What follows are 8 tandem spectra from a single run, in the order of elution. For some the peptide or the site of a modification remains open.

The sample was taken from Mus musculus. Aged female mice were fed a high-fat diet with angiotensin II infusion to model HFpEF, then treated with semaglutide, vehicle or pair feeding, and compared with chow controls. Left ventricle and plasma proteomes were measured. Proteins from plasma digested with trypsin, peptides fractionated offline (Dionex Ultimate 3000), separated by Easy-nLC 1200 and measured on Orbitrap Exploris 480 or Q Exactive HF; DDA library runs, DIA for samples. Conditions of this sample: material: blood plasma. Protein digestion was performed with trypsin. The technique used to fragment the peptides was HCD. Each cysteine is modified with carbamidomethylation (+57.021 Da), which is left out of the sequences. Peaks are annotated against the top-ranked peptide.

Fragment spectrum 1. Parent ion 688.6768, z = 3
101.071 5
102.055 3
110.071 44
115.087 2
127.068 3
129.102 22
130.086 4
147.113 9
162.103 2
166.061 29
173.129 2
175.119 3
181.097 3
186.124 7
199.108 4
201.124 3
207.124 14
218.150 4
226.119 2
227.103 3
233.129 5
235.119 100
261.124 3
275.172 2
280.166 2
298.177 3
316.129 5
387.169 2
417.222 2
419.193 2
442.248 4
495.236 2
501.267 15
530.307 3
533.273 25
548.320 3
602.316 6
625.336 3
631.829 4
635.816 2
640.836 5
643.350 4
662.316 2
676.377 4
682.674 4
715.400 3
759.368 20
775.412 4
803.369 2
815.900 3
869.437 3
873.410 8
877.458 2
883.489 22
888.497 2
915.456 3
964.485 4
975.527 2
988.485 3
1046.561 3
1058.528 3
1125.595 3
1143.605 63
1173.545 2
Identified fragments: {"147.113": "y1 +K", "218.150": "y2 +A", "533.273": "y4 +PW[Dioxidation]", "662.316": "y5 +E", "759.368": "y6 +P", "873.410": "y7 +N", "1058.528": "y9 +GK", "1173.545": "y10 +D", "915.456": "y16^2", "235.119": "b2 +HP", "548.320": "b5 +TVL", "676.377": "b6 +Q", "129.102": "y1-H2O", "130.086": "y1-NH3", "201.124": "y2-NH3", "419.193": "y3-NH3", "417.222": "b4-H2O", "530.307": "b5-H2O", "988.485": "b9-H2O", "495.236": "b9-NH3^2", "207.124": "a2", "682.674": "prec-H2O^3", "181.097": "internal PT-H2O", "186.124": "internal GK", "199.108": "internal PT", "227.103": "internal PE", "280.166": "internal PTV-H2O", "298.177": "internal PTV", "316.129": "internal PW[Dioxidation]", "387.169": "internal PW[Dioxidation]A", "101.071": "immonium Q", "102.055": "immonium E", "110.071": "immonium H"}
Assignment: HPTVLQNTDGKNPEPW[Dioxidation]AK, fairly confident
Modifications: dioxidation on W16
Share of listed intensity explained: 60%
Protein match: Inhibitor of carbonic anhydrase (Inhca, Q9DBD0)
Residues whose order the peaks leave open: H1-P2, T3-L5, N7-T8, G10-K11, P15-W16

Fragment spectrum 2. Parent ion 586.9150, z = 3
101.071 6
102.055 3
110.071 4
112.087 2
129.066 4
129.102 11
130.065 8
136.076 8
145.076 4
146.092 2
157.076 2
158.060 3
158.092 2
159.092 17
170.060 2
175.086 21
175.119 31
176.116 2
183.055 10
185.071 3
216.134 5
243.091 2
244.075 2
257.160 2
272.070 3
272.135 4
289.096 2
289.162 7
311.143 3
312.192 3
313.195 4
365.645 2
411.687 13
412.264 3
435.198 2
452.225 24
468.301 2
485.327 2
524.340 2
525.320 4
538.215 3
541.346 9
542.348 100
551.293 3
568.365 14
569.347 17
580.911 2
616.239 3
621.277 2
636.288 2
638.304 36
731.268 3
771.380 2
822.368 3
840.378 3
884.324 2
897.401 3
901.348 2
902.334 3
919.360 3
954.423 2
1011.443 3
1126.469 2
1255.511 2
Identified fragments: {"175.119": "y1 +R", "289.162": "y2 +N", "452.225": "y3 +Y", "638.304": "y4 +W", "840.378": "y5 +W[Oxidation]", "897.401": "y6 +G", "954.423": "y7 +G", "1011.443": "y8 +G", "1126.469": "y9 +D", "1255.511": "y10 +E", "289.096": "b2 +QC", "919.360": "b9", "158.092": "y1-NH3", "272.135": "y2-NH3", "435.198": "y3-NH3", "621.277": "y4-NH3", "311.143": "y4-NH3^2", "272.070": "b2-NH3", "616.239": "b5-NH3", "731.268": "b6-NH3", "365.645": "b6-H2O^2", "901.348": "b9-H2O", "902.334": "b9-NH3", "101.071": "a1", "580.911": "prec-H2O^3", "102.055": "immonium E", "112.087": "immonium R-NH3", "136.076": "immonium Y", "159.092": "immonium W"}
Assignment: QCSKEDGGGW[Oxidation]WYNR, leaning

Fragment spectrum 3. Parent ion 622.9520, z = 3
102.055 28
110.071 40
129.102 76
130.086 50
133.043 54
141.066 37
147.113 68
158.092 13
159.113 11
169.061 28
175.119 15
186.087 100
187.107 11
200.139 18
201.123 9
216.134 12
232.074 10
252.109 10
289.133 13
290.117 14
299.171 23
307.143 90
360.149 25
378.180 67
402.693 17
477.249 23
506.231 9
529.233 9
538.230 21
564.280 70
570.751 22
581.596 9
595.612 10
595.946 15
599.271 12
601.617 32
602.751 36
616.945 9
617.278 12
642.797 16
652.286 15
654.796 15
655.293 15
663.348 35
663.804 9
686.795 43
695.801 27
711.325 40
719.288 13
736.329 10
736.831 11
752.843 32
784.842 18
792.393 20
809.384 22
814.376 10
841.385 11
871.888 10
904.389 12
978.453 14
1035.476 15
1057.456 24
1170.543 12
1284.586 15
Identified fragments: nothing assigned
Assignment: unknown

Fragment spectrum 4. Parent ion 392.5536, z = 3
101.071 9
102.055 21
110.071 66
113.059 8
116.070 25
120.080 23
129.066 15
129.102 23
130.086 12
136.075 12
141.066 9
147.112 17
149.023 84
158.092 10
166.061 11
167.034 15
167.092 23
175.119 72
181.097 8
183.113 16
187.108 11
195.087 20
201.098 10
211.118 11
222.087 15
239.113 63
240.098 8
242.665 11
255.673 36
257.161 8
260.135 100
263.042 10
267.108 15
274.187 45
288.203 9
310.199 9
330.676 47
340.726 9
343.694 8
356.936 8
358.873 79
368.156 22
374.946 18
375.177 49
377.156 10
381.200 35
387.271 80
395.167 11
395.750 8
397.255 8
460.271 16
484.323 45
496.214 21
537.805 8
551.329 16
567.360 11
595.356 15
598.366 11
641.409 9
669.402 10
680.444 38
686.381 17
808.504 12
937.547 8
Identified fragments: {"175.119": "y1 +R", "274.187": "y2 +V", "387.271": "y3 +L", "484.323": "y4 +P", "242.665": "y4^2", "567.360": "y5 +T[Dehydrated]", "680.444": "y6 +L", "340.726": "y6^2", "808.504": "y7 +Q", "937.547": "y8 +E", "537.805": "y9^2 +H", "358.873": "y9^3", "239.113": "b2 +TH", "368.156": "b3 +E", "496.214": "b4 +Q", "158.092": "y1-NH3", "257.161": "y2-NH3", "395.750": "y7-H2O^2", "460.271": "y8-H2O^2", "240.098": "b4-NH3^2", "211.118": "a2", "377.156": "internal HEQ-H2O", "395.167": "internal HEQ", "101.071": "immonium Q", "102.055": "immonium E", "110.071": "immonium H"}
Assignment: THEQLT[Dehydrated]PLVR, fairly confident
Modifications: dehydration on T6
Share of listed intensity explained: 47%
Protein match: Apolipoprotein A-II (Apoa2, P09813)
Residues whose order the peaks leave open: none

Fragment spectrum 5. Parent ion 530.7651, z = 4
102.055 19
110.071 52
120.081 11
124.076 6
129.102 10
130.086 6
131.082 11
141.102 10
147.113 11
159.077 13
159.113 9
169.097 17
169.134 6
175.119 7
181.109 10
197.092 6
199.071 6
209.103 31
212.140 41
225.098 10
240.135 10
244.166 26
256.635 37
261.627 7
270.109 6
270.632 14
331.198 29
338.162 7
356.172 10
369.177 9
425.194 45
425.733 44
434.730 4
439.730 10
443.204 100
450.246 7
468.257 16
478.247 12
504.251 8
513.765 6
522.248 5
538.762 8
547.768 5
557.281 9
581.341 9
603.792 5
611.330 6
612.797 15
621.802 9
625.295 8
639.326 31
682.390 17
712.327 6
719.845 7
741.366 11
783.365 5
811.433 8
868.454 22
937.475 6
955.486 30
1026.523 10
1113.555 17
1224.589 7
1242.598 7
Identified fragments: {"147.113": "y1 +K", "244.166": "y2 +P", "331.198": "y3 +S", "468.257": "y4 +H", "581.341": "y5 +L", "682.390": "y6 +T", "811.433": "y7 +E", "868.454": "y8 +G", "434.730": "y8^2", "955.486": "y9 +S", "478.247": "y9^2", "1026.523": "y10 +A", "513.765": "y10^2", "1113.555": "y11 +S", "557.281": "y11^2", "1242.598": "y12 +E", "621.802": "y12^2", "741.366": "y15^2 +AS[Dehydrated]V", "209.103": "b2 +HA", "356.172": "b3 +F", "443.204": "b4 +S", "270.632": "b5^2 +P", "639.326": "b6 +V", "439.730": "b9^2 +AS[Dehydrated]V", "504.251": "b10^2 +E", "547.768": "b11^2 +S", "129.102": "y1-H2O", "130.086": "y1-NH3", "450.246": "y4-H2O", "937.475": "y9-H2O", "1224.589": "y12-H2O", "612.797": "y12-H2O^2", "338.162": "b3-H2O", "425.194": "b4-H2O", "522.248": "b5-H2O", "261.627": "b5-H2O^2", "538.762": "b11-H2O^2", "181.109": "a2", "611.330": "a6", "131.082": "internal SA-CO", "141.102": "internal S[Dehydrated]V-CO", "159.077": "internal SA", "169.097": "internal S[Dehydrated]V", "225.098": "internal HS", "240.135": "internal VAS[Dehydrated]", "369.177": "internal AS[Dehydrated]VE", "102.055": "immonium E", "110.071": "immonium H", "120.081": "immonium F"}
Assignment: HAFSPVAS[Dehydrated]VESASGETLHSPK, fairly confident
Modifications: dehydration on S8
Share of listed intensity explained: 79%
Protein match: Alpha-2-HS-glycoprotein (Ahsg, P29699)
Residues whose order the peaks leave open: H1-A2, A7-V9

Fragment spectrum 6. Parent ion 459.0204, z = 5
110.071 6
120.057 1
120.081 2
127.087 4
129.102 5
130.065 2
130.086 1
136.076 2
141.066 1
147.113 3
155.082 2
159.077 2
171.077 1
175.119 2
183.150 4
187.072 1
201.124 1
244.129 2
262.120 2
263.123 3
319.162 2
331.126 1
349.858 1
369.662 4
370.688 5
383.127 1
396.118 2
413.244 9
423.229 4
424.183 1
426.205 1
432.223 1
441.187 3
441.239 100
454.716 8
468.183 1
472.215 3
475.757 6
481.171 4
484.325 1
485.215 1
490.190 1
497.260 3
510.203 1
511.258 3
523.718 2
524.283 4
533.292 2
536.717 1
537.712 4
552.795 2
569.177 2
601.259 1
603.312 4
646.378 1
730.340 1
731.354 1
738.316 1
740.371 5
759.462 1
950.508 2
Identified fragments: nothing assigned
Assignment: unassigned

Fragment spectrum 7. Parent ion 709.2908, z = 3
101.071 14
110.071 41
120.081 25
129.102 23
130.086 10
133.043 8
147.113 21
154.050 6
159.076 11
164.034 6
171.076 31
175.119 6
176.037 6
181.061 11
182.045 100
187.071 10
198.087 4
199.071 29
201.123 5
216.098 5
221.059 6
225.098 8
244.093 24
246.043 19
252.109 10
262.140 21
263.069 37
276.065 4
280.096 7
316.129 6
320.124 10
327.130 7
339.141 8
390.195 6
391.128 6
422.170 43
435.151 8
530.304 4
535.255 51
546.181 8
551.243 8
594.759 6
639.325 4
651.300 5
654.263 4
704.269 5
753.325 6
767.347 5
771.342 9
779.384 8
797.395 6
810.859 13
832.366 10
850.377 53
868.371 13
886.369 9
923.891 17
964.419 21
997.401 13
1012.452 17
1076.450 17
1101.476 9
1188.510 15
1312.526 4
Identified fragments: {"147.113": "y1 +K", "262.140": "y2 +D", "422.170": "y3 +C", "535.255": "y4 +I", "753.325": "y5 +W[Dioxidation]", "850.377": "y6 +P", "964.419": "y7 +N", "1101.476": "y8 +H", "551.243": "y8^2", "1188.510": "y9 +S", "594.759": "y9^2", "651.300": "y10^2 +I", "810.859": "y13^2 +GFD", "868.371": "y14^2 +D", "263.069": "b2 +DM[Oxidation]", "391.128": "b3 +Q", "129.102": "y1-H2O", "130.086": "y1-NH3", "832.366": "y6-H2O", "923.891": "y15-NH3^2", "997.401": "y16-NH3^2", "199.071": "b2-CH4SO", "327.130": "b3-CH4SO", "201.123": "internal IS", "216.098": "internal QD-CO", "225.098": "internal SH", "244.093": "internal QD", "252.109": "internal HN", "276.065": "internal CD", "316.129": "internal PW[Dioxidation]", "320.124": "internal DGF", "339.141": "internal SHN", "435.151": "internal DGFD", "704.269": "internal PW[Dioxidation]ICD", "101.071": "immonium Q", "110.071": "immonium H", "120.081": "immonium F", "133.043": "immonium C(cam)"}
Assignment: DM[Oxidation]QDGFDISHNPW[Dioxidation]ICDK, fairly confident
Modifications: oxidation on M2 and dioxidation on W13
Share of listed intensity explained: 66%
Protein match: Leucine-rich HEV glycoprotein (Lrg1, Q91XL1)
Residues whose order the peaks leave open: D1-M2, G5-D7

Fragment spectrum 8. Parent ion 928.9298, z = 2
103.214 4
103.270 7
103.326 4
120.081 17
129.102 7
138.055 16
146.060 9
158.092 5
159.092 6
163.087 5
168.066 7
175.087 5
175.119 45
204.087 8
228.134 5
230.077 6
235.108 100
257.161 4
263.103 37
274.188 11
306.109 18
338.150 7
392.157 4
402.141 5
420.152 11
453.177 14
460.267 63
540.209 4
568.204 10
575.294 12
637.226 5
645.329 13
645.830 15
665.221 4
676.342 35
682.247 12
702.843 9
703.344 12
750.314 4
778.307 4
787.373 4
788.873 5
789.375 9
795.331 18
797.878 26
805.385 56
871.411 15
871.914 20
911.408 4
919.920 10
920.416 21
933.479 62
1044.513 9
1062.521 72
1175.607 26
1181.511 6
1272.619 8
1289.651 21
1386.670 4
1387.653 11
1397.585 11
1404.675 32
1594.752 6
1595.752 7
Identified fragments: {"175.119": "y1 +R", "274.188": "y2 +V", "460.267": "y3 +W", "575.294": "y4 +D", "676.342": "y5 +T", "805.385": "y6 +E", "933.479": "y7 +K", "1062.521": "y8 +E", "1175.607": "y9 +L", "1289.651": "y10 +N", "645.329": "y10^2", "1404.675": "y11 +D", "702.843": "y11^2", "1594.752": "y12 +W[Trp->Kynurenin]", "797.878": "y12^2", "871.411": "y13^2 +F", "263.103": "b2 +DF", "453.177": "b3 +W[Trp->Kynurenin]", "568.204": "b4 +D", "682.247": "b5 +N", "795.331": "b6 +L", "1181.511": "b9 +EKE", "1397.585": "b11 +TD", "158.092": "y1-NH3", "257.161": "y2-NH3", "787.373": "y6-H2O", "1044.513": "y8-H2O", "1272.619": "y10-NH3", "1386.670": "y11-H2O", "1387.653": "y11-NH3", "788.873": "y12-H2O^2", "665.221": "b5-NH3", "778.307": "b6-NH3", "235.108": "a2", "540.209": "a4", "919.920": "prec-H2O^2", "920.416": "prec-NH3^2", "228.134": "internal NL", "230.077": "internal DN", "306.109": "internal W[Trp->Kynurenin]D", "338.150": "internal FW[Trp->Kynurenin]", "420.152": "internal W[Trp->Kynurenin]DN", "120.081": "immonium F", "159.092": "immonium W", "645.830": "y10^2 iso1", "703.344": "y11^2 iso1", "871.914": "y13^2 iso1", "1595.752": "y12 iso1"}
Assignment: DFW[Trp->Kynurenin]DNLEKETDWVR, fairly confident
Modifications: oxidation to kynurenine on W3
Share of listed intensity explained: 90%
Protein match: Apolipoprotein A-I (Apoa1, Q00623)
Residues whose order the peaks leave open: none